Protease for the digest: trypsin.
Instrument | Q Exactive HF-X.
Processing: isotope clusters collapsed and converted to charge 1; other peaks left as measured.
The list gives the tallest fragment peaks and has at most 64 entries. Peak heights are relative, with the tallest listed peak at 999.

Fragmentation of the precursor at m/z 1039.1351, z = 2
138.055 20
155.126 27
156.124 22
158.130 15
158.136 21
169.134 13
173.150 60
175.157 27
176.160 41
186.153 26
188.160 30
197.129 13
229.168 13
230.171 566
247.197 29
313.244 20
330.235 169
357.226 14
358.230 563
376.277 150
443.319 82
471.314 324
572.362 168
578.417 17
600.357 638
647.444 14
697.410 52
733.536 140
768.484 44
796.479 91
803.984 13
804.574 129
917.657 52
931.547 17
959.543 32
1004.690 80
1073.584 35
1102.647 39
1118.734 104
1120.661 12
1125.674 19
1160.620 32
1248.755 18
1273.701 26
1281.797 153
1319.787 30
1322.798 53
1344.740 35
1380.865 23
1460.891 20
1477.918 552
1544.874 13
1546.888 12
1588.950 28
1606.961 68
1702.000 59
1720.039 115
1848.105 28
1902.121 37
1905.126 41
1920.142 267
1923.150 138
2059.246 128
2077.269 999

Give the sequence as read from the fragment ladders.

Since the precursor at m/z 1039.1351 has charge 2+, its neutral mass is 2076.256 Da.

y-ion ladder, read starting at the C-terminus, from H2O plus a proton (19.018):
y1 376.277: +357.259 = K(+229.16)
y2 733.536: +357.259 = K(+229.16)
y3 804.574: +71.038 = A
y4 917.657: +113.083 = L/I
y5 1004.690: +87.033 = S
y6 1118.734: +114.044 = N
y7 1281.797: +163.063 = Y
y8 1380.865: +99.068 = V
y9 1477.918: +97.053 = P
y10 1606.961: +129.043 = E
y11 1720.039: +113.078 = L/I
The whole peptide (MH+) lies 357.22 above the last y ion, matching Q with the terminal +229.16

In the b series, reading runs from the N-terminus and begins at a proton (1.007):
b1 358.230: +357.223 = Q with the terminal +229.16
b2 471.314: +113.084 = L/I
b3 600.357: +129.043 = E
b4 697.410: +97.053 = P
b5 796.479: +99.069 = V
b6 959.543: +163.064 = Y
b7 1073.584: +114.041 = N
b8 1160.620: +87.036 = S
b9 1273.701: +113.081 = L/I
b10 1344.740: +71.039 = A
b11 1702.000: +357.260 = K(+229.16)
Subtract the last b ion from the whole peptide (MH+, less water): 357.25 = K(+229.16)

So the match is (tmt)-QLEPVYNSLAK(tmt)K(tmt), and its mass works out to 2076.255 Da. These steps cannot tell L from I.

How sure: secure
Fragment assignments: 376.277 = y1+; 733.536 = y2+; 804.574 = y3+; 917.657 = y4+; 1004.690 = y5+; 1118.734 = y6+; 1281.797 = y7+; 1380.865 = y8+; 1477.918 = y9+; 1606.961 = y10+; 803.984 = y10++; 1720.039 = y11+; 358.230 = b1+; 471.314 = b2+; 600.357 = b3+; 697.410 = b4+; 796.479 = b5+; 959.543 = b6+; 1073.584 = b7+; 1160.620 = b8+; 1273.701 = b9+; 1344.740 = b10+; 1702.000 = b11+; 1460.891 = y9-NH3+; 1588.950 = y10-H2O+; 330.235 = a1+; 443.319 = a2+; 572.362 = a3+; 768.484 = a5+; 931.547 = a6+; 2077.269 = prec+; 169.134 = int PV-CO; 197.129 = int PV; 230.171 = intact tag